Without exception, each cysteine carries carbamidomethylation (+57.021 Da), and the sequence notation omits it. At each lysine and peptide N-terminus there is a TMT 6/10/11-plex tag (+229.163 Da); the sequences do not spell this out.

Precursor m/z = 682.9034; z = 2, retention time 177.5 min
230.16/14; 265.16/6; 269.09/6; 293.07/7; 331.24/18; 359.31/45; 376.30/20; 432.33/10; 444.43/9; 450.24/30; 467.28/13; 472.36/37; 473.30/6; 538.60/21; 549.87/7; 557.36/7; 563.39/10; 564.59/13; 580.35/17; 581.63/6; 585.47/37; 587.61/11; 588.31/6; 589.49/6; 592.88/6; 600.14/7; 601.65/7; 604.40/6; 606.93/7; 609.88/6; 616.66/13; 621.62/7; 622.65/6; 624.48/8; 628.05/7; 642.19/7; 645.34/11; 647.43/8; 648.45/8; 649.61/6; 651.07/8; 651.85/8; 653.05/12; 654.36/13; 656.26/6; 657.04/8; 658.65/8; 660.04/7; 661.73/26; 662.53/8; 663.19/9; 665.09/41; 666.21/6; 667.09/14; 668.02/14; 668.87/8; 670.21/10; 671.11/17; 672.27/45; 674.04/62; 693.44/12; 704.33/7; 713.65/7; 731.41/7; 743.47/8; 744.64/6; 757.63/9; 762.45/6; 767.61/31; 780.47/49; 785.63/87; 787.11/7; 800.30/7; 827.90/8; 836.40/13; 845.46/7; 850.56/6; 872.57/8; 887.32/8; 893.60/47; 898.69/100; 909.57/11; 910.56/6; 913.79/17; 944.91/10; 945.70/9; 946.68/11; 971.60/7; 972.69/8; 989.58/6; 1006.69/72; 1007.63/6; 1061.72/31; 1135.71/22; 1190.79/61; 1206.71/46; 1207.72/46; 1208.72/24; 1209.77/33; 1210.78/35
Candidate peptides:
1. ELLSLIYER - 99%
PTMs: only the fixed ones | Molecular formula: C60[13C]4H106N13[15N]O18 | Monoisotopic mass: 1363.7914 Da | Error: +0.6 ppm | Intensity explained: 47% | Bond coverage: 8 of 8 | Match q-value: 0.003 | Measured neutral mass: 1363.792 Da | Order not shown by the fragments: none
Fragment ions: 898.69 [b6]; 785.63 [b5]; 1006.69 [y8]; 674.04 [precursor-H2O++]; 1190.79 [b8]; 780.47 [y6]; 893.60 [y7]; 359.31 [b1]; 472.36 [b2]; 585.47 [b3]; 1061.72 [b7]; 767.61 [b5-H2O]; 450.24 [y3-NH3]; 331.24 [a1]; 580.35 [y4]; 467.28 [y3]; 693.44 [y5]; 563.39 [y4-NH3]; 444.43 [a2]; 757.63 [a5]; 473.30 [b2 isotope]; 989.58 [y8-NH3]; 1007.63 [y8 isotope]; 762.45 [y6-H2O]

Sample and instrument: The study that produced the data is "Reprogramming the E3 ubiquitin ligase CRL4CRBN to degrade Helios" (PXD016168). Species of origin: Homo sapiens. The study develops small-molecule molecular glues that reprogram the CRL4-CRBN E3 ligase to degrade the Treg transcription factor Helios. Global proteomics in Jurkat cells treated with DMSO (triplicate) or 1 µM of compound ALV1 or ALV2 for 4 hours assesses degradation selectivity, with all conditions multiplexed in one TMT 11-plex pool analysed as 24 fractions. The sample: run type: fraction series; strain: Jurkat; material: cells; health: T-cell acute lymphoblastic leukemia cell line; time: 4 hours; tmt channels: vehicle (DMSO) x3, ALV1 1 µM, ALV2 1 µM; fraction: 16. Proteolysis: trypsin. These are CID spectra acquired on Orbitrap Fusion Lumos. Expect fragment mass errors of up to 0.5 m/z.